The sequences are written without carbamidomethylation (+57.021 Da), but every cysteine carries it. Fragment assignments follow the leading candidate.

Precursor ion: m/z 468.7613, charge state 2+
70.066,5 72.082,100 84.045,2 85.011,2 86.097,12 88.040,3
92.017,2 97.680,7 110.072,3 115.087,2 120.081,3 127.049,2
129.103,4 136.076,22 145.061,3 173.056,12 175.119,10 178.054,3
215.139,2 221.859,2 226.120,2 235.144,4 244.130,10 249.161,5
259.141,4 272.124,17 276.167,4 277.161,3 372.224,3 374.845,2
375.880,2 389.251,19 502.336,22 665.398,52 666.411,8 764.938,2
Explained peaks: y1 +R (175.119) | y2 +T (276.167) | y3 +L (389.251) | y4 +I (502.336) | y5 +Y (665.398) | b2 +DG (173.056) | b3 +V (272.124) | y2-NH3 (259.141) | y3-NH3 (372.224) | a1 (88.040) | a2 (145.061) | a3 (244.130) | int(LT) (215.139) | Imm-V (72.082) | Imm-L/I (86.097) | Imm-Y (136.076)
Matches: {"DGVYILTR": "99%"}
Mass error: +0.4 ppm; Share of listed intensity explained: 82%; Protein match: Uncharacterized protein (LtaPh_2830000, A0A640KL84); Location: 93-100; Neutral mass: 935.508 Da; Order taken from the database: D1-G2

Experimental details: Organisms in this study: Leishmania tarentolae and Trypanosoma cruzi cruzi. Enzymatic digestion was performed using trypsin. For these measurements the instrument was Q Exactive.